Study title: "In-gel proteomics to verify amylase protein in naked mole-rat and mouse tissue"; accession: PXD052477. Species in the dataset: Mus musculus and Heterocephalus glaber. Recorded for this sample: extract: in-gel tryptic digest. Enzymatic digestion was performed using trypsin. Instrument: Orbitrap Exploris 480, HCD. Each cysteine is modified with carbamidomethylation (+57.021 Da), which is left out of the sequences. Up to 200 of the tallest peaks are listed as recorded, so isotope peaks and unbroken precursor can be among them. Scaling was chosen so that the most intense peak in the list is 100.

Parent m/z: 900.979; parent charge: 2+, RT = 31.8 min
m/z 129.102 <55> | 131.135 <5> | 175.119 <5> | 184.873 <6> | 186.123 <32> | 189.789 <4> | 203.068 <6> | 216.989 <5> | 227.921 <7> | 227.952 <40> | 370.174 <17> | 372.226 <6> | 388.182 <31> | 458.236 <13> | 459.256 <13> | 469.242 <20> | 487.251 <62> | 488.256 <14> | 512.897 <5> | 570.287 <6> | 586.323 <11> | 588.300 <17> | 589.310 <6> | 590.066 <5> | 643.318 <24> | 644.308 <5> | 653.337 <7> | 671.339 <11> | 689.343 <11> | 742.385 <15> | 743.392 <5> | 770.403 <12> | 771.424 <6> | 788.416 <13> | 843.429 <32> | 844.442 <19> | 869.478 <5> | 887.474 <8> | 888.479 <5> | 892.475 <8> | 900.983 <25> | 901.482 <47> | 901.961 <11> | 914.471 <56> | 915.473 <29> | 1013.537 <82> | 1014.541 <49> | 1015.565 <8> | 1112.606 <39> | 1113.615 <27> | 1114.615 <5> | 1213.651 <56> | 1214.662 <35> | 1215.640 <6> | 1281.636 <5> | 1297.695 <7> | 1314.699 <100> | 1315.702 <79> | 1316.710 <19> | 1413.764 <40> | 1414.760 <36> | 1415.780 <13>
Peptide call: DSGKVTTVVATVGQGPER (near certain)
PTMs: none | Molecular formula: C75H129N23O28 | Monoisotopic mass: 1799.9377 Da | Bond coverage: 14 of 17 | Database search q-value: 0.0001 | From protein: Glycogen synthase kinase-3 alpha (Gsk3a, Q2NL51) | Residues: 96-113 | Residues the ladder does not order: D1-S2, G15-E17
Annotation:
175.119  y1
186.123  int GK
203.068  b2
370.174  b4-H2O
372.226  int SGKV
388.182  b4
458.236  y4
459.256  a5
469.242  b5-H2O
487.251  b5
488.256  b5 13C
570.287  b6-H2O
588.300  b6
643.318  y6
671.339  b7-H2O
689.343  b7
742.385  y7
743.392  y7 13C
770.403  b8-H2O
771.424  y15++
788.416  b8
843.429  y8
869.478  b9-H2O
887.474  b9
888.479  b9 13C
892.475  p-NH3++
914.471  y9
915.473  y9 13C
1013.537  y10
1014.541  y10 13C
1112.606  y11
1113.615  y11 13C
1114.615  y11 13C2
1213.651  y12
1214.662  y12 13C
1215.640  b13
1314.699  y13
1315.702  y13 13C
1316.710  y13 13C2
1413.764  y14
1414.760  y14 13C